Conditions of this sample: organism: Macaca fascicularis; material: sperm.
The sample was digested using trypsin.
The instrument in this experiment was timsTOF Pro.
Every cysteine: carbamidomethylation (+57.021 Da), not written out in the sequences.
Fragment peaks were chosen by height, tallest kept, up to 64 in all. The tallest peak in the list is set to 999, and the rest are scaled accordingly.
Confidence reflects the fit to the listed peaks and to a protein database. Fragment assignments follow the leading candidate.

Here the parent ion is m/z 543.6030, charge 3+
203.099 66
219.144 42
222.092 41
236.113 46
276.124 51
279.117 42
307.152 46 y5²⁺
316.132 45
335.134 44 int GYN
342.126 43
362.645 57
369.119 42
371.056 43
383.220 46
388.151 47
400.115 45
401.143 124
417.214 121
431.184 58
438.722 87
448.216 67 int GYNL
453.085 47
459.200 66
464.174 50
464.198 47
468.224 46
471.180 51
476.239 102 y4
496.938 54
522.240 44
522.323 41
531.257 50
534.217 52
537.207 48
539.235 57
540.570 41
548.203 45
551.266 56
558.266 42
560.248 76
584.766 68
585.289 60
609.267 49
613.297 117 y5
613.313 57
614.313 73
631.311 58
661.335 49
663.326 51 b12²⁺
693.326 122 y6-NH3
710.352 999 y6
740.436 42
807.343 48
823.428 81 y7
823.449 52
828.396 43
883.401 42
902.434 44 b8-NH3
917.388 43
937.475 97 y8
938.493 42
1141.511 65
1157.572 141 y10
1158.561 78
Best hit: PVFQGYNLPHATER
Match confidence: 99%
Modified residues: none
Chemical formula: C74H109N21O21
Precursor mass error: -14.4 ppm
Matched intensity: 40%
Bond coverage: 7 of 13
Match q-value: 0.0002
Measured neutral mass: 1627.787 Da
Specificity: one end was not made by the enzyme
Residues the ladder does not order: P1-Q4, G5-Y6, A11-T12, E13-R14